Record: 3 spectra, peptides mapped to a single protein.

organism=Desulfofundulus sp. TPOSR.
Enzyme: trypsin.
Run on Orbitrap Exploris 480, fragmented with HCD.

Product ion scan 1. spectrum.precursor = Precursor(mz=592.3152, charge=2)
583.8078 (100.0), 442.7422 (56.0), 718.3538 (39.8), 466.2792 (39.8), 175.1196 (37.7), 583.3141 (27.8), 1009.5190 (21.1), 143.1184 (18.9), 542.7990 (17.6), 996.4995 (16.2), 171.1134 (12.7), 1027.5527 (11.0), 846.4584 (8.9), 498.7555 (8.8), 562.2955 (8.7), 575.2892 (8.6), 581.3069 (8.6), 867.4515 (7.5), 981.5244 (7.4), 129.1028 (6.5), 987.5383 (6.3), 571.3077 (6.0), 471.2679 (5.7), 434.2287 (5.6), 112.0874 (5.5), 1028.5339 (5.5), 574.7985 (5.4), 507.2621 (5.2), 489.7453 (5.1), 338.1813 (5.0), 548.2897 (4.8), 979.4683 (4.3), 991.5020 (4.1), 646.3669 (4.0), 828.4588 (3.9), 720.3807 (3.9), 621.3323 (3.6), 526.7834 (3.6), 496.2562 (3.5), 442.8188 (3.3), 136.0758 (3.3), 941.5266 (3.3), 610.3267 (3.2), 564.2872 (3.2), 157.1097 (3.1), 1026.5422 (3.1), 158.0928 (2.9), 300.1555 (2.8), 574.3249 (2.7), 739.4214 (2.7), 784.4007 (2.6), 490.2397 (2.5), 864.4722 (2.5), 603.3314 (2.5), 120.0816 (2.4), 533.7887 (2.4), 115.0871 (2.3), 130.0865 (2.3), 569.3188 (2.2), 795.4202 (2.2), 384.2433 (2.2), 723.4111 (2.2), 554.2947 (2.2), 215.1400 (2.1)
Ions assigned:
y1 +R: 175.1196
y2 +Y: 338.1813
y3 +K: 466.2792
y4 +D: 581.3069
y6^2 +FR: 442.7422
y7^2 +E: 507.2621
b2 +AV: 171.1134
b3 +E: 300.1555
b5 +FR: 603.3314
b6 +D: 718.3538
b7 +K: 846.4584
b8 +Y: 1009.5190
y1-H2O: 157.1097
y1-NH3: 158.0928
y4-NH3: 564.2872
y5-NH3: 720.3807
y6-NH3: 867.4515
y6-NH3^2: 434.2287
y7-NH3: 996.4995
y7-NH3^2: 498.7555
y8-NH3^2: 548.2897
b8-H2O: 991.5020
b8-H2O^2: 496.2562
a2: 143.1184
a8: 981.5244
prec-H2O^2: 583.3141
prec-NH3^2: 583.8078
immonium R-NH3: 112.0874
immonium F: 120.0816
immonium Y: 136.0758
ID: AVEFRDKYR
Match confidence: 0.99
Could also be: n/a

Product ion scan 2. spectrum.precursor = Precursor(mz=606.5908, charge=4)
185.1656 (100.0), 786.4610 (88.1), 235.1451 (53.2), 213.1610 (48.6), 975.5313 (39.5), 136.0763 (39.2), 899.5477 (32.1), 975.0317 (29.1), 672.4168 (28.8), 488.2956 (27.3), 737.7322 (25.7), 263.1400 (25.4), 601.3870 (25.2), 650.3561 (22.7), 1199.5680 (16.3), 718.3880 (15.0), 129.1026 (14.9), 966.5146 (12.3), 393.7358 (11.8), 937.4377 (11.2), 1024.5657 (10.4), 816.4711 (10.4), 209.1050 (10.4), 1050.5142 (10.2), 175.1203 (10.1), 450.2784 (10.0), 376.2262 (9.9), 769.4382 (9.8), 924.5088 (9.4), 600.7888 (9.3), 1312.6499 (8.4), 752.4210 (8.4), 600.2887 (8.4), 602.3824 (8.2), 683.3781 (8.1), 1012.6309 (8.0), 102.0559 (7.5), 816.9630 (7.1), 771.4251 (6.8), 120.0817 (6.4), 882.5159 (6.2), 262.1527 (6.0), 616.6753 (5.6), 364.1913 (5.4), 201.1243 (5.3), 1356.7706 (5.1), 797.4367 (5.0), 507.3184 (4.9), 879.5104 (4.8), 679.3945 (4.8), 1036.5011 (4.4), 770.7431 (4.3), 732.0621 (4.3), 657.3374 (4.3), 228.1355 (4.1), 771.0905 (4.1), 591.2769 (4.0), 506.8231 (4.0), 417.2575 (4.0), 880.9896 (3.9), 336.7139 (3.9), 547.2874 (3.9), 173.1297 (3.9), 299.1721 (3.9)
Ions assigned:
y1 +R: 175.1203
y3 +NK: 417.2575
y4 +A: 488.2956
y5 +I: 601.3870
y6 +A: 672.4168
y6^2: 336.7139
y7 +N: 786.4610
y7^2: 393.7358
y8 +I: 899.5477
y8^2: 450.2784
y9 +L: 1012.6309
y9^2: 506.8231
y12 +TNE: 1356.7706
y13^2 +F: 752.4210
y14^2 +K: 816.4711
y15^2 +E: 880.9896
y16^2 +S: 924.5088
y16^3: 616.6753
y17^2 +T: 975.0317
y17^3: 650.3561
y18^2 +V: 1024.5657
y18^3: 683.3781
y19^3 +Y: 737.7322
b2 +IV: 213.1610
b3 +Y: 376.2262
y7-NH3: 769.4382
y8-NH3: 882.5159
y17-NH3^2: 966.5146
a2: 185.1656
int. VT-CO: 173.1297
int. VT: 201.1243
int. IN: 228.1355
int. VY-CO: 235.1451
int. VY: 263.1400
int. INA: 299.1721
int. YVT: 364.1913
immonium E: 102.0559
immonium F: 120.0817
immonium Y: 136.0763
y17^2 13C: 975.5313
ID: IVYVTSEKFTNELINAIANKR
Match confidence: 0.99
Could also be: n/a

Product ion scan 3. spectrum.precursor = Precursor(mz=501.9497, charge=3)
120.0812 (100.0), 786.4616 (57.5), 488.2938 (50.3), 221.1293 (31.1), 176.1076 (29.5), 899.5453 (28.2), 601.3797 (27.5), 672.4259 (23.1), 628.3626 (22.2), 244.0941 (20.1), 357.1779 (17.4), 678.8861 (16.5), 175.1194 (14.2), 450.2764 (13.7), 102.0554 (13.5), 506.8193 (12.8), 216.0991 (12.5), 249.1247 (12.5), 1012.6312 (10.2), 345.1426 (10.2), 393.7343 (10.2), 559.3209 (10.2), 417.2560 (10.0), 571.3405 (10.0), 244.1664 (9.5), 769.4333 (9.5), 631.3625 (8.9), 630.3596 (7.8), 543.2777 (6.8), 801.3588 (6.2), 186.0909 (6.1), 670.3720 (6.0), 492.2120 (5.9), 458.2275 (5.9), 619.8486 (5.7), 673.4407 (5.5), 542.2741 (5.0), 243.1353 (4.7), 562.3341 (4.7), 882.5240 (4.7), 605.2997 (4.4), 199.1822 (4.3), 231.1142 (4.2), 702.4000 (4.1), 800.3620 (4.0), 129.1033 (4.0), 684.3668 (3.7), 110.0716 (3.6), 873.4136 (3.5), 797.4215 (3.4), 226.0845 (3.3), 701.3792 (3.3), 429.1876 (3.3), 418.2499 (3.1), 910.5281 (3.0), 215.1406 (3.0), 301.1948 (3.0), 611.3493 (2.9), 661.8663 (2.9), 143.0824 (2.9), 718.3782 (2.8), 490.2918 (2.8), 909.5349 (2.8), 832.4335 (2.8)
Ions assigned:
y1 +R: 175.1194
y3 +NK: 417.2560
y4 +A: 488.2938
y5 +I: 601.3797
y5^2: 301.1948
y7 +NA: 786.4616
y7^2: 393.7343
y8 +I: 899.5453
y8^2: 450.2764
y9 +L: 1012.6312
y9^2: 506.8193
y10^2 +E: 571.3405
y11^2 +N: 628.3626
y12^2 +T: 678.8861
b2 +FT: 249.1247
b4 +NE: 492.2120
b5 +L: 605.2997
b6 +I: 718.3782
y7-NH3: 769.4333
y8-NH3: 882.5240
y10-H2O^2: 562.3341
y11-NH3^2: 619.8486
y12-NH3^2: 670.3720
b2-H2O: 231.1142
a2: 221.1293
int. EL-CO: 215.1406
int. TN: 216.0991
int. NE-H2O: 226.0845
int. EL: 243.1353
int. NE: 244.0941
int. TNE: 345.1426
int. NEL: 357.1779
int. TNEL: 458.2275
immonium E: 102.0554
immonium F: 120.0812
ID: FTNELINAIANKR
Match confidence: 0.99
Could also be: n/a

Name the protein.
Chromosomal replication initiator protein DnaA (dnaA, A0A1M6D235, Desulfofundulus thermosubterraneus).

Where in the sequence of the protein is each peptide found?
IVYVTSEKFTNELINAIANKR (174-194), FTNELINAIANKR (182-194), AVEFRDKYR (195-203).

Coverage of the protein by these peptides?
30 of its 446 residues (7%).